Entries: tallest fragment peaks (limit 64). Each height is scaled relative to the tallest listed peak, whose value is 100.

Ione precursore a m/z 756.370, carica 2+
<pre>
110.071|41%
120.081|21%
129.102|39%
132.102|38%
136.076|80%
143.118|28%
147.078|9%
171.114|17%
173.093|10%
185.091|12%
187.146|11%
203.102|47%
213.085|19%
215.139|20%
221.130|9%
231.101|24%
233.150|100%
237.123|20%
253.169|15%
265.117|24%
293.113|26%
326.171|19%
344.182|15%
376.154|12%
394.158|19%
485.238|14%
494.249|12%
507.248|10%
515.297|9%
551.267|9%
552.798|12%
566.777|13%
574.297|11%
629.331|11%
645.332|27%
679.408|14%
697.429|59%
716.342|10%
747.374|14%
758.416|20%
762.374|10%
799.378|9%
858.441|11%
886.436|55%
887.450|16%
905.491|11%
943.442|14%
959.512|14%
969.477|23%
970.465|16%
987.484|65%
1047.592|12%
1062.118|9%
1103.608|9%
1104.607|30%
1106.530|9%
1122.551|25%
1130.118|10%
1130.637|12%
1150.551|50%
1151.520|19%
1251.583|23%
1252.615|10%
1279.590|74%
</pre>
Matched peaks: 132.10 y1 | 136.08 imm. Y | 143.12 a2 | 171.11 b2 | 215.14 y2-H2O | 233.15 y2 | 237.12 internal TY-CO | 265.12 internal TY | 293.11 internal YE | 344.18 y3-H2O | 394.16 internal ETY | 485.24 b9-H2O²⁺ | 494.25 b9²⁺ | 507.25 y4-H2O | 515.30 b5 | 566.78 b10-H2O²⁺ | 629.33 b6 | 858.44 a8 | 886.44 b8 | 969.48 b9-H2O | 970.47 b9-NH3 | 987.48 b9 | 1122.55 a10 | 1150.55 b10 | 1279.59 b11
Match: GLSTRNQETYETL, probability 0.99
Modified residues: none; Cleavages seen: 8 of 12; Measured neutral mass: 1510.725 Da

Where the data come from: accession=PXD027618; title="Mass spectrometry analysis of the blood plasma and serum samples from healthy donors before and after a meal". The analysed material came from Homo sapiens. The sample: material: blood serum; clinical group: healthy; extract: endogenous peptides (below 10 kDa ultrafiltrate, C18 desalted). Keep in mind that nobody digested this sample with a protease before measuring it. Measurements were performed with Q Exactive HF as the instrument.